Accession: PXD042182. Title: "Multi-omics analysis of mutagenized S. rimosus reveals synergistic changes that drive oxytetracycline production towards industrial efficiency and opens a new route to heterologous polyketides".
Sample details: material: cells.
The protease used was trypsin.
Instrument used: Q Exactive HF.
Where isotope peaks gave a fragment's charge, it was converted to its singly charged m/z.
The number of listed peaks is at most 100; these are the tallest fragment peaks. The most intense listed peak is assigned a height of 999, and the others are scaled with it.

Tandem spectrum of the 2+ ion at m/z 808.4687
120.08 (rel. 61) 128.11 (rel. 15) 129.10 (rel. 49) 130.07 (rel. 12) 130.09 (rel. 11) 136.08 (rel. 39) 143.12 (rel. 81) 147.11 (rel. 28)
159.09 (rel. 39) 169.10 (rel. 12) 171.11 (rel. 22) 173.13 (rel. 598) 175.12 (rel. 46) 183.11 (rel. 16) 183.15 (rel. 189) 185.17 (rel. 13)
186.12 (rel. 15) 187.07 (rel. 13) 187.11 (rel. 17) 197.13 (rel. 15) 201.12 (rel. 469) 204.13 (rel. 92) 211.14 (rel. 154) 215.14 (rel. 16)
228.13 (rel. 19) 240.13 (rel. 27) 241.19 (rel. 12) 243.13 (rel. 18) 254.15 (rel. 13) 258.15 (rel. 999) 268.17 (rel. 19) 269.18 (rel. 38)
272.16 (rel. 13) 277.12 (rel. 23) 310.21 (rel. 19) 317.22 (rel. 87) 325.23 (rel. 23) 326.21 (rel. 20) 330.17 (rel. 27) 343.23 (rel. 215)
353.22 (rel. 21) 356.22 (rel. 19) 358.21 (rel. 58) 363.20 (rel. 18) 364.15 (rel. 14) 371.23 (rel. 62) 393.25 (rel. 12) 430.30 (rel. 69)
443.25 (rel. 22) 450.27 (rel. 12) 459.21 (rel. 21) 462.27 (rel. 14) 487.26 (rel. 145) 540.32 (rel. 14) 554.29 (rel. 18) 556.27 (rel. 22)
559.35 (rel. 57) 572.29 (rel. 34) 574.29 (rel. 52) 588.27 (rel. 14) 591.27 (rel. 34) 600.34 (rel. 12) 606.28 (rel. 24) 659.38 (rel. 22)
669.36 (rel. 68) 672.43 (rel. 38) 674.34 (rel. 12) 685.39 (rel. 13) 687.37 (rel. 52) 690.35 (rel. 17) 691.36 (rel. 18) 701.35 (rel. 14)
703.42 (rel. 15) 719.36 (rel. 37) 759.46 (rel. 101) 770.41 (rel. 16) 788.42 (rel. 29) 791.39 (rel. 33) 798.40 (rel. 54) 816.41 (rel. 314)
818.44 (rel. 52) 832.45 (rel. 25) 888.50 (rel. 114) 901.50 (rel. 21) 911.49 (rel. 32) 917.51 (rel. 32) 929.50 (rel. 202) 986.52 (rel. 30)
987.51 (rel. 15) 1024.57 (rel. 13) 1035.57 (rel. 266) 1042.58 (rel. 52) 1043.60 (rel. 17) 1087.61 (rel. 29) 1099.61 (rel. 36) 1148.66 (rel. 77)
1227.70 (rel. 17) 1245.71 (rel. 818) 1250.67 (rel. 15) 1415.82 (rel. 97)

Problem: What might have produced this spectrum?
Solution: TVGLPLFESLEILGK, 0.99

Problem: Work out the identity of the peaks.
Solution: immonium F 120.08, y1-H2O+ 129.10, y1-NH3+ 130.09, internal GL-CO 143.12, y1+ 147.11, internal GL 171.11, a2+ 173.13, b2-H2O+ 183.11, internal LP-CO 183.15, y2-H2O+ 186.12, y2-NH3+ 187.11, b2+ 201.12, y2+ 204.13, internal LP 211.14, internal LE-CO 215.14, b3-H2O+ 240.13, internal LE 243.13, b3+ 258.15, internal GLP 268.17, internal FE 277.12, y3+ 317.22, internal ESL 330.17, a4+ 343.23, b4-H2O+ 353.22, internal LEI 356.22, internal PLF 358.21, internal FES 364.15, b4+ 371.23, y4+ 430.30, internal SLEI 443.25, b5-H2O+ 450.27, internal ESLE 459.21, internal PLFE 487.26, y5+ 559.35, internal PLFES 574.29, y6+ 672.43, internal PLFESL 687.37, y7+ 759.46, y8+ 888.50, y9+ 1035.57, y10+ 1148.66, y11-H2O+ 1227.70, y11+ 1245.71, y13+ 1415.82

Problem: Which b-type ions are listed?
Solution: b2, b3 and b4.

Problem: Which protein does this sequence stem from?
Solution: Glutamate--tRNA ligase (gltX, A0ABY3YZH6), residues 462 to 476.